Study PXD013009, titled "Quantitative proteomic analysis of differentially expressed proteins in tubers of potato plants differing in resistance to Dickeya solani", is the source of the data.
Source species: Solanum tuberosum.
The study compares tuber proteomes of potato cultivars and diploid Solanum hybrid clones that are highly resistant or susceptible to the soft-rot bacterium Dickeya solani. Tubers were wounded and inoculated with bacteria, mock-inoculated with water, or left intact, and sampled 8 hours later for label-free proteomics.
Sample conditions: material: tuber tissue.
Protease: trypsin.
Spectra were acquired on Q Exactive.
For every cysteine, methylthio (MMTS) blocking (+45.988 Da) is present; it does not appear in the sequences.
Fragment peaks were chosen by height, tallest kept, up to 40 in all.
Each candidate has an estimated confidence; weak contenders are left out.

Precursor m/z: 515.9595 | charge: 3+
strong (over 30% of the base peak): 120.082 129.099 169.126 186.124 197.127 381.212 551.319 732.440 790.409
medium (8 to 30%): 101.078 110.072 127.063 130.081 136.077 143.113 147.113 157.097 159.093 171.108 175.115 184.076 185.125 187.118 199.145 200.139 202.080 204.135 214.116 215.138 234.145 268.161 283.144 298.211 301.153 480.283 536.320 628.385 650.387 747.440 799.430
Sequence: AKEIVSGNPVAVFSK 99%
Precursor error: +0.3 ppm
Share of listed intensity explained: 27%
Bonds covered: 8 of 14
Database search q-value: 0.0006
Protein match: Glutaredoxin domain-containing protein (KY290_027294, A0ABQ7UER1)
Precursor neutral mass: 1544.857 Da
Fragment ions:
  120.082 Imm-F
  147.113 y1
  200.139 b2
  234.145 y2
  381.212 y3
  480.283 y4
  551.319 y5
  650.387 y6
  747.440 y7
  799.430 b8